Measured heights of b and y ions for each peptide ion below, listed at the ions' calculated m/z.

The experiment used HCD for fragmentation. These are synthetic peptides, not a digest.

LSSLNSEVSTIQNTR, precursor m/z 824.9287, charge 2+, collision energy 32
175.119 ... 50 y1 | 201.123 ... 140 b2 | 276.167 ... 60 y2 | 288.155 ... 130 b3 | 390.210 ... 140 y3
401.239 ... 20 b4 | 515.282 ... 50 b5 | 518.268 ... 290 y4 | 602.314 ... 20 b6 | 631.352 ... 170 y5
731.357 ... 20 b7 | 732.400 ... 240 y6 | 819.432 ... 999 y7 | 918.500 ... 689 y8 | 1047.543 ... 380 y9
1134.575 ... 589 y10 | 1248.618 ... 639 y11 | 1361.702 ... 60 y12 | 1448.734 ... 50 y13 | 1535.766 ... 20 y14

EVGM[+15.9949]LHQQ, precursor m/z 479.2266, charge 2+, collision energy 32
147.076 ... 240 y1 | 229.118 ... 130 b2 | 275.135 ... 180 y2 | 365.171 ... 80 y6^2 | 412.194 ... 490 y3
525.278 ... 410 y4 | 672.313 ... 80 y5 | 729.335 ... 999 y6

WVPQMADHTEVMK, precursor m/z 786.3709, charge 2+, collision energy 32
147.113 ... 210 y1 | 278.153 ... 140 y2 | 286.155 ... 110 b2 | 377.222 ... 40 y3 | 506.264 ... 40 y4
531.241 ... 40 y9^2 | 595.271 ... 60 y10^2 | 607.312 ... 60 y5 | 643.797 ... 999 y11^2 | 744.371 ... 170 y6
859.398 ... 80 y7 | 930.435 ... 160 y8 | 1061.475 ... 400 y9 | 1189.534 ... 60 y10 | 1286.587 ... 529 y11

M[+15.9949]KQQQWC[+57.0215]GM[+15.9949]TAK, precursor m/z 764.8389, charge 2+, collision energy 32
147.113 ... 220 y1 | 218.150 ... 190 y2 | 276.138 ... 999 b2 | 319.198 ... 270 y3 | 404.196 ... 360 b3
523.254 ... 280 y5 | 683.285 ... 509 y6 | 869.364 ... 639 y7 | 997.423 ... 250 y8 | 1125.482 ... 410 y9
1253.540 ... 420 y10

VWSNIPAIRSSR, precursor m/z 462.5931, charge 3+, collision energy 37
175.119 ... 100 y1 | 262.151 ... 20 y2 | 286.155 ... 70 b2 | 345.206 ... 20 y6^2 | 349.183 ... 50 y3
393.733 ... 460 y7^2 | 450.275 ... 110 y8^2 | 505.284 ... 10 y4 | 507.296 ... 110 y9^2 | 550.812 ... 999 y10^2
643.852 ... 200 y11^2 | 689.405 ... 20 y6 | 786.458 ... 190 y7 | 899.542 ... 10 y8

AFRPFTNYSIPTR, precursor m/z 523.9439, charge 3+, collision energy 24
175.119 ... 30 y1 | 187.113 ... 120 y3^2 | 219.113 ... 10 b2 | 243.655 ... 30 y4^2 | 276.167 ... 20 y2
360.695 ... 20 b6^2 | 368.703 ... 40 y6^2 | 373.219 ... 999 y3 | 375.214 ... 50 b3 | 417.716 ... 70 b7^2
486.303 ... 250 y4 | 499.248 ... 160 b8^2 | 542.764 ... 100 b9^2 | 573.336 ... 559 y5 | 598.309 ... 20 y10^2
599.306 ... 20 b10^2 | 619.335 ... 50 b5 | 676.359 ... 50 y11^2 | 720.383 ... 70 b6 | 736.399 ... 100 y6
834.426 ... 250 b7 | 850.442 ... 30 y7 | 997.489 ... 40 b8 | 1084.521 ... 60 b9 | 1197.605 ... 20 b10